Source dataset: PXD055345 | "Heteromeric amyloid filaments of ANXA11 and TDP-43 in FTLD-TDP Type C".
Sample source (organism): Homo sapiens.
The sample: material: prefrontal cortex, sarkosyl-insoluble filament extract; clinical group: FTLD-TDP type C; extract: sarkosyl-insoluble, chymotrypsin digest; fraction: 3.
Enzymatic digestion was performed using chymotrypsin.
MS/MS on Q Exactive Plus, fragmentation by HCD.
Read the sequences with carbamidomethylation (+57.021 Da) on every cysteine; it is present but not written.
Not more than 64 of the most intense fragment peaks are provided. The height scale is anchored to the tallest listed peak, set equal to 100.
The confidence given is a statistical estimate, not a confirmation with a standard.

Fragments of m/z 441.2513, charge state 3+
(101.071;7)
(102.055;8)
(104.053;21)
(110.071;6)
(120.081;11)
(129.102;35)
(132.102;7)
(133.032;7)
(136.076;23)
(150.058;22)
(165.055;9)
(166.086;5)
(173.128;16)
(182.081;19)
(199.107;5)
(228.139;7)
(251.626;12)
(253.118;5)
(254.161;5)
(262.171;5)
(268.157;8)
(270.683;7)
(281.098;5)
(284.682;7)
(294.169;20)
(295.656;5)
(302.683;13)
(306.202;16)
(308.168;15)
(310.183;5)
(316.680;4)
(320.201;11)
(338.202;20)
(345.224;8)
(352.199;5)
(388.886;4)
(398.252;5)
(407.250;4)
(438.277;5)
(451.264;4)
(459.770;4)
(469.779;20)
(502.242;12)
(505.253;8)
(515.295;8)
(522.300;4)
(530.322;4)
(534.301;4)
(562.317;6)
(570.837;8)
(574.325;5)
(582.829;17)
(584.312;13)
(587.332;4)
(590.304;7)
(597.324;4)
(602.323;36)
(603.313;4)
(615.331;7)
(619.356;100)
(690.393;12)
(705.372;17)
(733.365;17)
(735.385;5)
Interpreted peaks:
619.356 y5
136.076 immonium Y
104.053 immonium M
182.081 y1
308.168 b5-NH3++
251.626 b4-NH3++
502.242 b4-NH3
690.393 y6
570.837 b10++
615.331 b5-NH3
254.161 internal-PR
253.118 y2
310.183 y5++
352.199 b6++
316.680 b5++
597.324 y10++
522.300 y4
Candidates, best first:
  KRSM(+15.99)LAPRLAY (99%)
Elemental formula: C58H100N18O15S | Intensity explained: 36% | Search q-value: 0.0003 | Protein's organism: Homo sapiens | Measured neutral mass: 1320.732 Da | Residues the ladder does not order: R2-L5, R8-L9